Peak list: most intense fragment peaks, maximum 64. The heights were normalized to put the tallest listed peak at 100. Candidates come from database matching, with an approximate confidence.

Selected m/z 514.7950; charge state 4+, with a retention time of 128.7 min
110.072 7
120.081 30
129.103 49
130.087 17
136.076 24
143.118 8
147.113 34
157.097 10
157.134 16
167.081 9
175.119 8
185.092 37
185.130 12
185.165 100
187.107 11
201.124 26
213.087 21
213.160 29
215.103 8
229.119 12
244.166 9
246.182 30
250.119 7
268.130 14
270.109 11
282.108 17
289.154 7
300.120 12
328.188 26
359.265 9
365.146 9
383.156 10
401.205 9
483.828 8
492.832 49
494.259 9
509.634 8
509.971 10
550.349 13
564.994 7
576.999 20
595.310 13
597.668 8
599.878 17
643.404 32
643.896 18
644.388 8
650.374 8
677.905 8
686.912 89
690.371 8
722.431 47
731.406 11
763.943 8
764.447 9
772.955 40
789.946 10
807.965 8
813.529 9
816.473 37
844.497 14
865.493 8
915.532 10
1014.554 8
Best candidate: VIDPSTASSVDLRDIKIVK
Probability: 99%
Could also be: n/a
Modifications: none
Elemental formula: C90H158N24O30
Theoretical neutral mass: 2055.1576 Da
Bonds covered: 13 of 18
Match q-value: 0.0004
Residues the ladder does not order: V1-I2, L12-K16
Identified fragments:
110.072 7 <none>
120.081 30 <none>
129.103 49 <y1-H2O>
130.087 17 <y1-NH3>
136.076 24 <none>
143.118 8 <none>
147.113 34 <y1>
157.097 10 <int. PS-CO>
157.134 16 <none>
167.081 9 <int. PS-H2O>
175.119 8 <none>
185.092 37 <int. PS>
185.130 12 <none>
185.165 100 <a2>
187.107 11 <int. SV>
201.124 26 <int. ID-CO>
213.087 21 <int. DP>
213.160 29 <b2>
215.103 8 <int. VD>
229.119 12 <int. ID>
244.166 9 <none>
246.182 30 <y2>
250.119 7 <none>
268.130 14 <none>
270.109 11 <none>
282.108 17 <int. DPS-H2O>
289.154 7 <none>
300.120 12 <int. DPS>
328.188 26 <b3>
359.265 9 <y3>
365.146 9 <none>
383.156 10 <none>
401.205 9 <none>
483.828 8 <y8-H2O^2+>
492.832 49 <y8^2+>
494.259 9 <b5-H2O>
509.634 8 <none>
509.971 10 <none>
550.349 13 <y9^2+>
564.994 7 <none>
576.999 20 <y16^3+>
595.310 13 <b6-H2O>
597.668 8 <none>
599.878 17 <y10^2+>
643.404 32 <y11^2+>
643.896 18 <none>
644.388 8 <none>
650.374 8 <none>
677.905 8 <y12-H2O^2+>
686.912 89 <y12^2+>
690.371 8 <none>
722.431 47 <y13^2+>
731.406 11 <none>
763.943 8 <y14-H2O^2+>
764.447 9 <y14-NH3^2+>
772.955 40 <y14^2+>
789.946 10 <none>
807.965 8 <y15-NH3^2+>
813.529 9 <none>
816.473 37 <y15^2+>
844.497 14 <none>
865.493 8 <none>
915.532 10 <none>
1014.554 8 <none>

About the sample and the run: Conditions of this sample: organism: Gallus gallus; fraction: high-pH fraction 7. Digestion protease: trypsin. Spectra were recorded on Q Exactive using HCD fragmentation.